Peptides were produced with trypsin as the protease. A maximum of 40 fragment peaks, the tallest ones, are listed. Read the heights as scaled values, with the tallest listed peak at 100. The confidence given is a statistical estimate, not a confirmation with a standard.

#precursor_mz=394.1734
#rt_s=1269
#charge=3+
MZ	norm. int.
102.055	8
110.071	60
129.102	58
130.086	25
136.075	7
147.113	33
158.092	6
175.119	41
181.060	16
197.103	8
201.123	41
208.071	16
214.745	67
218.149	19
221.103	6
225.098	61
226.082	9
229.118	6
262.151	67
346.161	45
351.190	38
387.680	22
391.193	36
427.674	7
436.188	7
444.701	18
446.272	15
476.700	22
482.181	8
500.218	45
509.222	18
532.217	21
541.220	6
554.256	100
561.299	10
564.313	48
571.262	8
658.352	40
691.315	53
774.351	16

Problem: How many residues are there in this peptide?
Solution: It has 9 residues.

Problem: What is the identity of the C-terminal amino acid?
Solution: Arginine, i.e. R.

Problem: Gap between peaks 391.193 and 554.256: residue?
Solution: For a gap of 163.063, the match is tyrosine (Y), with residue mass 163.063.

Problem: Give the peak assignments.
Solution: 102.055 -> imm(E); 110.071 -> imm(H); 136.075 -> imm(Y); 158.092 -> y1-NH3; 175.119 -> y1; 201.123 -> a2; 229.118 -> b2; 262.151 -> y2; 346.161 -> y5(2+); 391.193 -> y3; 444.701 -> y7-CH4SO(2+); 476.700 -> y7(2+); 509.222 -> y8-CH4SO(2+); 532.217 -> y8-H2O(2+); 541.220 -> y8(2+); 554.256 -> y4; 691.315 -> y5; 774.351 -> y6-CH4SO

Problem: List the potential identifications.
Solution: VENM[Oxidation]HYESR (confident, 99%)

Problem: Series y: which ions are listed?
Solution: y1, y2, y3, y4, y5, y7 and y8.

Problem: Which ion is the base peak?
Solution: The m/z 554.256 peak is y4, meaning the last 4 residues (YESR), charge 1+.

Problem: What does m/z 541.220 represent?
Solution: The identity of the m/z 541.220 peak is y8(2+): the last 8 residues (ENMHYESR), charge 2+.